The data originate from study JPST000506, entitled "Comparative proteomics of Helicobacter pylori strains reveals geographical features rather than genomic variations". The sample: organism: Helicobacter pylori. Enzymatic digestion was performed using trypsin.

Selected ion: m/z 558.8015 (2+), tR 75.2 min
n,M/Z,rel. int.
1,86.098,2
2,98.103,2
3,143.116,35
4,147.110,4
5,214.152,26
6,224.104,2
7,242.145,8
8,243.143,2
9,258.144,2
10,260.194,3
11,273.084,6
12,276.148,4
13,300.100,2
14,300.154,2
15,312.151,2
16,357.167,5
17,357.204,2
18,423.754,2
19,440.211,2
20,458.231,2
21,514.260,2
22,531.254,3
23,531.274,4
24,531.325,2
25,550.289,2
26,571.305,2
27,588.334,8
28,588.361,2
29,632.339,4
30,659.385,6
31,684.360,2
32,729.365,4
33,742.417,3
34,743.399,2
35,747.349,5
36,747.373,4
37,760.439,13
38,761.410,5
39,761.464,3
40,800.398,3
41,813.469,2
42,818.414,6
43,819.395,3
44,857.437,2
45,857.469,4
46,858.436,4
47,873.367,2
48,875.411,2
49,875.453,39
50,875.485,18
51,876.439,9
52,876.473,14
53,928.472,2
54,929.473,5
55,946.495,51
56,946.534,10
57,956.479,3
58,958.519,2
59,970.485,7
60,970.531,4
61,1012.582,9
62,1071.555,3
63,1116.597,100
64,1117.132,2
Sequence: [+57.0215]-IADTAGRVEK
ID confidence: moderate
Fragment assignments:
86.098: L/I immonium
143.116: a1
147.110: y1
214.152: a2
242.145: b2
258.144: y2-H2O
440.211: b4-H2O
458.231: b4
531.325: y4
550.289: p-NH3^2
659.385: y6
742.417: y7-H2O
743.399: y7-NH3
760.439: y7
857.437: y8-H2O
858.436: y8-NH3
875.453: y8
928.472: y9-H2O
929.473: y9-NH3
946.495: y9
970.485: b9
1116.597: p